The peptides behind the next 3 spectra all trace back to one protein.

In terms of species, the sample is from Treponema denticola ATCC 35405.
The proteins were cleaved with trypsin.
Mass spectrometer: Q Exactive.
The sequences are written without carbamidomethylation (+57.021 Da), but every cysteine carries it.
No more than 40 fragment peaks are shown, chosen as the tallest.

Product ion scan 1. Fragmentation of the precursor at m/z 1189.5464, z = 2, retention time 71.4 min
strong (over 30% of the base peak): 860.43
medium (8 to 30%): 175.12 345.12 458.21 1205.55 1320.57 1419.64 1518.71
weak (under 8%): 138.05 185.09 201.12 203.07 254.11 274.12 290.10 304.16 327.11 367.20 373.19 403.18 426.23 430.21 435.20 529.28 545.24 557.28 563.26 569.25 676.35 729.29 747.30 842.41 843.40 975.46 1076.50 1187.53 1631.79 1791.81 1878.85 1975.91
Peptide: LSDSPSCIVVDETDPSLQMER, 99%
Matched peaks:
- 175.12: y1
- 304.16: y2
- 435.20: y3
- 563.26: y4
- 676.35: y5
- 860.43: y7
- 975.46: y8
- 1076.50: y9
- 1205.55: y10
- 1320.57: y11
- 1419.64: y12
- 1518.71: y13
- 1631.79: y14
- 1791.81: y15
- 1878.85: y16
- 1975.91: y17
- 201.12: b2
- 403.18: b4
- 747.30: b7
- 843.40: y7-NH3
- 1187.53: y10-H2O
- 569.25: b6-H2O
- 729.29: b7-H2O
- 185.09: internal SP
- 203.07: internal SD
- 274.12: internal CI
- 290.10: internal SDS
- 327.11: internal PSC-H2O
- 345.12: internal PSC
- 373.19: internal CIV
- 426.23: internal PSLQ
- 458.21: internal PSCI
- 557.28: internal PSCIV

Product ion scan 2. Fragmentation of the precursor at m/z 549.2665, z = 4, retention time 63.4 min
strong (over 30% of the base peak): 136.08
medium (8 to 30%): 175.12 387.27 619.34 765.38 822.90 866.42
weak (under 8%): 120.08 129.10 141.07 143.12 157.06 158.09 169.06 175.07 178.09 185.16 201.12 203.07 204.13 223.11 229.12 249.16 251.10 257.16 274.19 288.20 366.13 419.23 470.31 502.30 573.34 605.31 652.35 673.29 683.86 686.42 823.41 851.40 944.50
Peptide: EGLYSDYEHREELADLVR, 99%
Matched peaks:
- 175.12: y1
- 274.19: y2
- 387.27: y3
- 502.30: y4
- 573.34: y5
- 686.42: y6
- 944.50: y8
- 619.34: y10++
- 683.86: y11++
- 765.38: y12++
- 822.90: y13++
- 866.42: y14++
- 158.09: y1-NH3
- 257.16: y2-NH3
- 169.06: b2-H2O
- 175.07: internal SD-CO
- 201.12: internal DL-CO
- 203.07: internal SD
- 223.11: internal YS-CO
- 229.12: internal DL
- 251.10: internal YS
- 366.13: internal YSD
- 136.08: Imm-Y

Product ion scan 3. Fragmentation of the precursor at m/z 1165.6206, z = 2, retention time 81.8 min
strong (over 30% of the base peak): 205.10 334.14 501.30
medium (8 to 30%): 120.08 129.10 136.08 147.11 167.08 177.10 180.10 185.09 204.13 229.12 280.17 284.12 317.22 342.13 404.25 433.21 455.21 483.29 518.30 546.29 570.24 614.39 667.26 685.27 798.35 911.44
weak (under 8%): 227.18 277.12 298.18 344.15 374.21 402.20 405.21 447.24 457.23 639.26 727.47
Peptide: GFEVLIM(+15.99)PDEIDDIIIPSLGK, 90%
Matched peaks:
- 147.11: y1
- 204.13: y2
- 317.22: y3
- 404.25: y4
- 501.30: y5
- 614.39: y6
- 727.47: y7
- 205.10: b2
- 334.14: b3
- 433.21: b4
- 546.29: b5
- 129.10: y1-H2O
- 483.29: y5-H2O
- 177.10: a2
- 405.21: a4
- 518.30: a5
- 167.08: internal PS-H2O
- 185.09: internal PS
- 227.18: internal LI
- 229.12: internal EV
- 277.12: internal FE
- 280.17: internal IPS-H2O
- 298.18: internal IPS
- 342.13: internal PDE
- 344.15: internal IDD
- 374.21: internal LIM(+15.99)
- 455.21: internal PDEI
- 457.23: internal IDDI
- 570.24: internal PDEID
- 685.27: internal PDEIDD
- 120.08: Imm-F

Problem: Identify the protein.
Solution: Chaperone protein HtpG (htpG, P61188).

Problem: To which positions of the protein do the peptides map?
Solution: EGLYSDYEHREELADLVR (396-413), GFEVLIMPDEIDDIIIPSLGK (467-487), LSDSPSCIVVDETDPSLQMER (545-565).

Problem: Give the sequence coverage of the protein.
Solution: The peptides include 60 of the 640 residues of the protein (9%).